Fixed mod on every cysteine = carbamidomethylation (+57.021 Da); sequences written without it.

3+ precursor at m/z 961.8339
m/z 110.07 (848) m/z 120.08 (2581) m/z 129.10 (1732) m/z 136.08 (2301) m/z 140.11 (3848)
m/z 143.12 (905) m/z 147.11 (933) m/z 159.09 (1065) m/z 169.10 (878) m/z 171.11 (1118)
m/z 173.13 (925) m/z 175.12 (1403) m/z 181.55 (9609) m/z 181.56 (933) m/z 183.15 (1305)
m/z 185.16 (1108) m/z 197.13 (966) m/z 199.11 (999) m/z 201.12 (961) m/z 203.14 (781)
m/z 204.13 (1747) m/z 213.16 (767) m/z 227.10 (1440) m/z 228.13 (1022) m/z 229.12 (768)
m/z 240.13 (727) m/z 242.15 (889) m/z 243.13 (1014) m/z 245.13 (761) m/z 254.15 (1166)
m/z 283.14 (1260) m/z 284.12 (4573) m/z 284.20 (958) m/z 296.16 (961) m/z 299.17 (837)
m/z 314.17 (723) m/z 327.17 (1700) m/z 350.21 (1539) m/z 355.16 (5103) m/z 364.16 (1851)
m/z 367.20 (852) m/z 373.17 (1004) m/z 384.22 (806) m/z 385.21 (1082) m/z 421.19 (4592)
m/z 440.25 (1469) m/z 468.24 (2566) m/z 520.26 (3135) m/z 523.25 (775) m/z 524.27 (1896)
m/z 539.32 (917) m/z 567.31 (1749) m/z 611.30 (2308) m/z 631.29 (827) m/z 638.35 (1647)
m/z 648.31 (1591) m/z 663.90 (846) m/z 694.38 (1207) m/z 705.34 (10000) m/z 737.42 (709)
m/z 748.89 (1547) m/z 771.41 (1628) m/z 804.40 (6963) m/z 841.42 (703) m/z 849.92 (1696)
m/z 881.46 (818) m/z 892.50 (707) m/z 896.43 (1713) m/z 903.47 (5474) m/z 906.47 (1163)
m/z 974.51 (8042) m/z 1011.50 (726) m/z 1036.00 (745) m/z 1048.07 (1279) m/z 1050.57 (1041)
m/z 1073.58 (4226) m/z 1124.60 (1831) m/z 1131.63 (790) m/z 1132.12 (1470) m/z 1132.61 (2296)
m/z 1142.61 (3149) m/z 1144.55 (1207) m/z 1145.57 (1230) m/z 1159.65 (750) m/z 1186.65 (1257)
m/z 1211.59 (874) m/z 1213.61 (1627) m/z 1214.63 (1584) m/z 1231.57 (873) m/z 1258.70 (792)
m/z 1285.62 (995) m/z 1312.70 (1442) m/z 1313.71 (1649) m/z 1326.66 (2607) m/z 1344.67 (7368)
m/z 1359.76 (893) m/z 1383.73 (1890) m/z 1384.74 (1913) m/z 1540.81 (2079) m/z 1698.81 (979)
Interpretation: SDPPTLNGITFSIPEGALVAVVGQVGCGK
Estimated confidence: very strong
Alternative assignments: nothing close
Mods: only the fixed ones; Matched intensity: 43%; Bond coverage: 14 of 28; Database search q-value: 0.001; Measured neutral mass: 2882.480 Da; Order taken from the database: S1-L6, N7-I13, P14-A17
Ion assignments:
y7 705.34
y10 974.51
y8 804.40
y9 903.47
PEGA internal 355.16
y4 421.19
PEG internal 284.12
y11 1073.58
y5 520.26
b13-NH3 1326.66
immonium F 120.08
PEGAL internal 468.24
b6 611.30
y16 1540.81
y3 364.16
PEGALV internal 567.31
y2 204.13
y1-H2O 129.10
y6 648.31
y12 1186.65
PPT internal 296.16
ALV internal 284.20
y1 147.11
GAL internal 242.15
y6-NH3 631.29
VVGQ internal 384.22

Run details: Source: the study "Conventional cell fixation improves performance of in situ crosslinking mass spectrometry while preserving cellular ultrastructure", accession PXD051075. Organisms in this study: Escherichia coli and Homo sapiens. Sample conditions: strain: A549; material: cells; treatment: no fixation; dose: 1 mM labeling reagent; time: 30 min labeling; medium: Ham's F-12K with 10% FBS. The peptides result from digestion with trypsin. The measurements used Orbitrap Eclipse as the mass spectrometer and HCD for fragmentation.